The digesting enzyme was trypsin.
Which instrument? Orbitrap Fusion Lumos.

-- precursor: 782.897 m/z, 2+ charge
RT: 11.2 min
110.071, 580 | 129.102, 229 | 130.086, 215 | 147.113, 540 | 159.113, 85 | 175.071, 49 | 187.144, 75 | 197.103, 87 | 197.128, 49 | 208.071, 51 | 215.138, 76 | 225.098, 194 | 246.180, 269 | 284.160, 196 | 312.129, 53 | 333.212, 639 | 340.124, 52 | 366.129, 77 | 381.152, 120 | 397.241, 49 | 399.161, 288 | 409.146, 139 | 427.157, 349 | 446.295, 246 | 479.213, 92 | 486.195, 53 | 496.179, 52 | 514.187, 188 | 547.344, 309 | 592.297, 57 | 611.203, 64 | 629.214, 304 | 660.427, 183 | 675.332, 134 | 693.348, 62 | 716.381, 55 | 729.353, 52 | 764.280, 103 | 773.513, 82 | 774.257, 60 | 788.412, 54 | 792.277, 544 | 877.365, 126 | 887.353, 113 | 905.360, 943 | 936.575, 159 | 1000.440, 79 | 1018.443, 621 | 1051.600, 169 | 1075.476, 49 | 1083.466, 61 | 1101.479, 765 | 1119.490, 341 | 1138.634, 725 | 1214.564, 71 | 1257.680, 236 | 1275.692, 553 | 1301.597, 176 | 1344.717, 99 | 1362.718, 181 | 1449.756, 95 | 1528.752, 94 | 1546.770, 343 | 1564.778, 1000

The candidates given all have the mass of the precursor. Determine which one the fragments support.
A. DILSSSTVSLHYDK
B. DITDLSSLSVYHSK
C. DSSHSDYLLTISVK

(C)

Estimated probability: 99%
Peaks accounted for:
110.071,immonium H
129.102,y1-H2O
130.086,y1-NH3
147.113,y1
175.071,a2
187.144,int. LT-CO
197.103,int. SH-CO
197.128,int. LT-H2O
215.138,int. LT
225.098,int. SH
246.180,y2
312.129,int. SSH
333.212,y3
340.124,int. HSD
366.129,int. SDY
399.161,a4
409.146,b4-H2O
427.157,b4
446.295,y4
479.213,int. SDYL
486.195,a5
496.179,b5-H2O
514.187,b5
547.344,y5
611.203,b6-H2O
629.214,b6
660.427,y6
716.381,y13-H2O^2
764.280,a7
773.513,y7
792.277,b7
877.365,a8
887.353,b8-H2O
905.360,b8
936.575,y8
1000.440,b9-H2O
1018.443,b9
1051.600,y9
1101.479,b10-H2O
1119.490,b10
1138.634,y10
1214.564,b11-H2O
1257.680,y11-H2O
1275.692,y11
1301.597,b12-H2O
1344.717,y12-H2O
1362.718,y12
1449.756,y13
1564.778,parent